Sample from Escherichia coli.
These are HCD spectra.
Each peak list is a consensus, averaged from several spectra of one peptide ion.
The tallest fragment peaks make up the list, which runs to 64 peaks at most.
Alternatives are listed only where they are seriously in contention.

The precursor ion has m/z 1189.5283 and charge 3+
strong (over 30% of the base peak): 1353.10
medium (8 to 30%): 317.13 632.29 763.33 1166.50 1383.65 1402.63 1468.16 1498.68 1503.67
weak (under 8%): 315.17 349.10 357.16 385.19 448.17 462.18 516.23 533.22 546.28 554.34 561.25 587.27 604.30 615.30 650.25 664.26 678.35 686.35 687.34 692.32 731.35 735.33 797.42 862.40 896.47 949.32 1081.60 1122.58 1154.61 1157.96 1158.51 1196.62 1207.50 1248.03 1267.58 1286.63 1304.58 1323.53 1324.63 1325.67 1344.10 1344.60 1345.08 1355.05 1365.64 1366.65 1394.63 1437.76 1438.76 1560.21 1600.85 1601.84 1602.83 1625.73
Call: VGC(cam)MLAMVPLYPYSC(cam)NPDDVMFAQESMRER - highly likely, 90%
Molecular formula: C152H236N40O47S6
Explained intensity: 72%
Protein match: 6-phospho-beta-glucosidase BglA (bglA, Q46829)
Organism: Escherichia coli
Order taken from the database: V1-C3, P12-D18, V20-E25, S26-R30
Ions assigned:
| m/z | ion |
|---|---|
| 317.13 | b3 |
| 349.10 | internal-GC(cam)M |
| 448.17 | b4 |
| 462.18 | internal-GC(cam)ML |
| 561.25 | b5 |
| 604.30 | a6 |
| 632.29 | b6 |
| 678.35 | y5 |
| 692.32 | y11^2+ |
| 735.33 | a7 |
| 763.33 | b7 |
| 862.40 | b8 |
| 1166.50 | y19^2+ |
| 1248.03 | y20^2+ |
| 1304.58 | y21^2+ |
| 1344.10 | y22-18^2+ |
| 1344.60 | y22-17^2+ |
| 1345.08 | y22-17^2+ 13C |
| 1353.10 | y22^2+ |
| 1365.64 | y11-18 |
| 1366.65 | y11-18 13C |
| 1383.65 | y11 |
| 1402.63 | y23^2+ |
| 1468.16 | y24^2+ |
| 1498.68 | y12 |
| 1503.67 | y25^2+ |
| 1560.21 | y26^2+ |
| 1625.73 | y27^2+ |